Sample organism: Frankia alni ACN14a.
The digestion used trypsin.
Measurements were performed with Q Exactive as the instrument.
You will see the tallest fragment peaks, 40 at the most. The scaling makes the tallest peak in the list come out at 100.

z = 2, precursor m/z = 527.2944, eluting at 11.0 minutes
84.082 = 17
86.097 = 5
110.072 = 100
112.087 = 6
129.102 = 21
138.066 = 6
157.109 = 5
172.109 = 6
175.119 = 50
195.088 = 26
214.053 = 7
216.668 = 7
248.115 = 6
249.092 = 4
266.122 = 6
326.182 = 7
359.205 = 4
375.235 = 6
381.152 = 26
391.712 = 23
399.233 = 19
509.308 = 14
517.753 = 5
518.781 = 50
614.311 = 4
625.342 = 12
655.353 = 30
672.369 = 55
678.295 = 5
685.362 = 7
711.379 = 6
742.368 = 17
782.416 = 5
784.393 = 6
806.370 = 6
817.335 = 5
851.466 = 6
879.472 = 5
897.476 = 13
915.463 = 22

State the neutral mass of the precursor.
Using (m/z − 1.00728) × 2, the mass is 1052.574 Da.

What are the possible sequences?
RIEPAGSPAR
Confidence: 99%

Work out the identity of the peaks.
  86.10 immonium L/I
  112.09 immonium R-NH3
  157.11 y1-H2O
  175.12 y1
  326.18 y3-NH3
  399.23 b3
  518.78 precursor-NH3++
  655.35 y7
  711.38 b7
  784.39 y8
  879.47 b9
  897.48 y9

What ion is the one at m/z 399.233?
The ion b3 accounts for m/z 399.233: the first 3 residues (RIE), charge 1+.

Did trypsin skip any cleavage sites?
missed=1; after R1.